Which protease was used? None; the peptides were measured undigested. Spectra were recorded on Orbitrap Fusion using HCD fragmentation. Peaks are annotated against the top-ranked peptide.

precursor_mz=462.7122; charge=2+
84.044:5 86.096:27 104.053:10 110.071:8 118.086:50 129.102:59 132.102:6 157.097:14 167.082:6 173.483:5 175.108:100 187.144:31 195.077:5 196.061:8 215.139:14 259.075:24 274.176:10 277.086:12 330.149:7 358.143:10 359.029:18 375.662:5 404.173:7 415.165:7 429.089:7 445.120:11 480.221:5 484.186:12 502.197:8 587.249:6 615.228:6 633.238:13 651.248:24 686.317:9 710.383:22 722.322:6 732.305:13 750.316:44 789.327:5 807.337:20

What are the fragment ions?
mz,ion
118.086,y1
175.108,y2
274.176,y3
277.086,b2
651.248,b6
750.316,b7
807.337,b8
157.097,y2-H2O
259.075,b2-H2O
358.143,b3-H2O
415.165,b4-H2O
502.197,b5-H2O
587.249,b6-CH4SO
633.238,b6-H2O
686.317,b7-CH4SO
732.305,b7-H2O
789.327,b8-H2O
722.322,a7
84.044,imm. E-H2O
104.053,imm. M

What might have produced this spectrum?
EM(+15.99)VGSMVGV
Confidence: near certain
Could also be: none found

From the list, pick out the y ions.
y1, y2 and y3.

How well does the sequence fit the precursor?
The calculated value is m/z 462.7119, and the resulting error is +0.7 ppm.

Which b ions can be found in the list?
b2, b6, b7 and b8.